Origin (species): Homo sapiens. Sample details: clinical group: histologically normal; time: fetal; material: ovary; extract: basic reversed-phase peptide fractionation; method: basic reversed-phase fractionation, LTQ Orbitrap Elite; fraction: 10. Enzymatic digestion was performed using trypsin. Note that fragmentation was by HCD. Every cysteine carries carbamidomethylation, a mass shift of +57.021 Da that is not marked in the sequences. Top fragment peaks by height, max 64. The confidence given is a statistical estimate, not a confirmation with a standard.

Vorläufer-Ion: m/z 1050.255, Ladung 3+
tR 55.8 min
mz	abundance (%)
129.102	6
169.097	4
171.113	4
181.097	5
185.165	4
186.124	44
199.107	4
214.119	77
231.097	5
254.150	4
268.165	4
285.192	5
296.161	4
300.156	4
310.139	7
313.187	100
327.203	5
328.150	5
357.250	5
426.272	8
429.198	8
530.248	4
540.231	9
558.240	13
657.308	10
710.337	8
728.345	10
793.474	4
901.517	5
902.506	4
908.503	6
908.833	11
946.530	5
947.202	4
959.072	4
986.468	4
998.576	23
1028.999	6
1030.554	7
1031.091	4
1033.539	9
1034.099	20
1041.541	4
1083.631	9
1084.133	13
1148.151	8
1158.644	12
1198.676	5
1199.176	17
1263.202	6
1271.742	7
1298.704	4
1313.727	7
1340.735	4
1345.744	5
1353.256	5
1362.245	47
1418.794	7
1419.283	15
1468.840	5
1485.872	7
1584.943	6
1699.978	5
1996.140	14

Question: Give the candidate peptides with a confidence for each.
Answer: NVVLPTETEVAPAKDVTLLKETERASPIK
Posterior probability: 99%
Other possibilities: none close

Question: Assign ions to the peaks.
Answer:
313.187,b3
214.119,b2
1362.245,y25^2
186.124,a2
998.576,y18^2
1034.099,y19^2
1996.140,y18
558.240,internal PTETE
1084.133,y20^2 M+1
1158.644,y10
657.308,internal PTETEV
1083.631,y20^2
429.198,internal PTET
1148.151,y21^2
426.272,b4
1030.554,y9
1485.872,y13
1271.742,y11
310.139,internal PTE-H2O
1418.794,y26^2
1313.727,y24^2
129.102,y1-H2O
1263.202,y23^2
1584.943,y14
1468.840,y13-NH3
328.150,internal PTE
1353.256,b25^2
1699.978,y15
357.250,y3
231.097,internal TE
1198.676,y22^2
181.097,internal PT-H2O
285.192,a3
327.203,y6-H2O^2
901.517,y8
169.097,internal AP
296.161,b3-NH3
171.113,internal VA
199.107,internal PT
300.156,internal EVA
268.165,internal VAP

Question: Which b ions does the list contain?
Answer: b2, b3, b4 and b25.

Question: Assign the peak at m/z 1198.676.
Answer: Ion y22^2 is the peak at m/z 1198.676: the last 22 residues (TEVAPAKDVTLLKETERASPIK), charge 2+.

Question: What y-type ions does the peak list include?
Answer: y3, y8, y9, y10, y11, y13, y14, y15, y18, y19, y20, y21, y22, y23, y24, y25 and y26.